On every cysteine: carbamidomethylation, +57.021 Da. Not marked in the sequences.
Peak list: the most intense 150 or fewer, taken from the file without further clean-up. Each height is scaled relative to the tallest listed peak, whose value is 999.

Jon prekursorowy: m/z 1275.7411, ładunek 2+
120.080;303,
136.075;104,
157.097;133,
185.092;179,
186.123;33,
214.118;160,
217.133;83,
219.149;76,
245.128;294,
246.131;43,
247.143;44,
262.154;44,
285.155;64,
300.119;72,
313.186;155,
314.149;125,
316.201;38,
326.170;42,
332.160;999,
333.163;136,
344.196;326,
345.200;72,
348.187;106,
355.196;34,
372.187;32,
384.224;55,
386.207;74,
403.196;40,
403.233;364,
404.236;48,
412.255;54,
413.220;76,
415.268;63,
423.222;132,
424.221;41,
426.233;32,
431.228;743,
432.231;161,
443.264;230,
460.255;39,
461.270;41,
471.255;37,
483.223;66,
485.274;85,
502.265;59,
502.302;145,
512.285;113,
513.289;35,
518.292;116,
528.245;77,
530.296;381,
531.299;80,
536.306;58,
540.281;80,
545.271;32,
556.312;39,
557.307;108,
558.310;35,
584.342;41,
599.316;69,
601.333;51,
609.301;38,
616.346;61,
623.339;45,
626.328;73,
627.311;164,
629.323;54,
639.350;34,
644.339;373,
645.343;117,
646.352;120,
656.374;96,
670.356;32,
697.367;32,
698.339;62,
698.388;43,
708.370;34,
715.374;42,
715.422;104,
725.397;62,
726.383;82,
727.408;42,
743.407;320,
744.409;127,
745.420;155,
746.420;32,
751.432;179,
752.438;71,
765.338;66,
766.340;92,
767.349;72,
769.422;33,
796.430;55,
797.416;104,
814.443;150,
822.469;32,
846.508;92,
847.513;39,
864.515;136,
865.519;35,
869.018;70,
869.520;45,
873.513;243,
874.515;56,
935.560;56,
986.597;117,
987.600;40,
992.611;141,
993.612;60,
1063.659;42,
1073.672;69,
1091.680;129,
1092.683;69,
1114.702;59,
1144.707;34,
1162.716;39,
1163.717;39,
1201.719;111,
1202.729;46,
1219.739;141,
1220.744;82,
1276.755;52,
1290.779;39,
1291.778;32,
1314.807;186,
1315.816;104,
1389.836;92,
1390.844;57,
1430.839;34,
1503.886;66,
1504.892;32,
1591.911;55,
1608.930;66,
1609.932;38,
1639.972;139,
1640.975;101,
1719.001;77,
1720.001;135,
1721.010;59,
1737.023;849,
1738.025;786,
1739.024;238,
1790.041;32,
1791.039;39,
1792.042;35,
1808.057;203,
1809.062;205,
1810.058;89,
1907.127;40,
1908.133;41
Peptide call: SPFVVNVAPPLDLSKIKVQGLNSK
ID confidence: 99%
PTMs: none; Protein match: Filamin-C (FLNC, Q14315); Neutral mass: 2549.468 Da; Order not shown by the fragments: S1-P2, P10-L11, S14-K15, N22-K24
Peaks accounted for:
120.080: imm. F
157.097: a2
185.092: b2
186.123: internal VN-CO
214.118: internal VN
217.133: internal PF-CO
219.149: internal FV-CO
245.128: internal PF
246.131: internal PF 13C
247.143: internal FV
285.155: internal NVA
313.186: internal VVN
314.149: b3-H2O
326.170: internal PLD
332.160: b3
333.163: b3 13C
344.196: internal PFV
345.200: internal PFV 13C
348.187: y3
372.187: internal GLNS
384.224: internal VNVA
403.233: a4
404.236: a4 13C
412.255: internal VVNV
413.220: b4-H2O
423.222: internal PPLD
431.228: b4
432.231: b4 13C
443.264: y4-H2O
460.255: internal FVVN
461.270: y4
502.302: a5
512.285: b5-H2O
513.289: b5-H2O 13C
518.292: y5
530.296: b5
531.299: b5 13C
536.306: internal PPLDL
557.307: internal PFVVN
558.310: internal PFVVN 13C
616.346: a6
623.339: internal PPLDLS
626.328: b6-H2O
627.311: b6-NH3
629.323: y6-NH3
644.339: b6
645.343: b6 13C
646.352: y6
656.374: internal PFVVNV
715.422: y13^2
725.397: b7-H2O
726.383: b7-NH3
727.408: y7-H2O
743.407: b7
744.409: b7 13C
745.420: y7
746.420: y7 13C
796.430: b8-H2O
797.416: b8-NH3
814.443: b8
869.018: y16^2
869.520: y16^2 13C
873.513: y8
874.515: y8 13C
986.597: y9
987.600: y9 13C
1201.719: y11
1202.729: y11 13C
1314.807: y12
1315.816: y12 13C
1639.972: y15
1640.975: y15 13C
1719.001: y16-H2O
1720.001: y16-NH3
1721.010: y16-NH3 13C
1737.023: y16
1738.025: y16 13C
1739.024: y16 13C2
1790.041: y17-H2O
1791.039: y17-NH3
1792.042: y17-NH3 13C
1808.057: y17
1809.062: y17 13C
1810.058: y17 13C2
1907.127: y18
1908.133: y18 13C

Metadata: This sample is of Homo sapiens origin. Experimental condition: clinical group: histologically normal; time: adult; material: rectum; extract: basic reversed-phase peptide fractionation; method: basic reversed-phase fractionation, LTQ Orbitrap Elite; fraction: 09. Digest: trypsin. Fragmentation technique: HCD.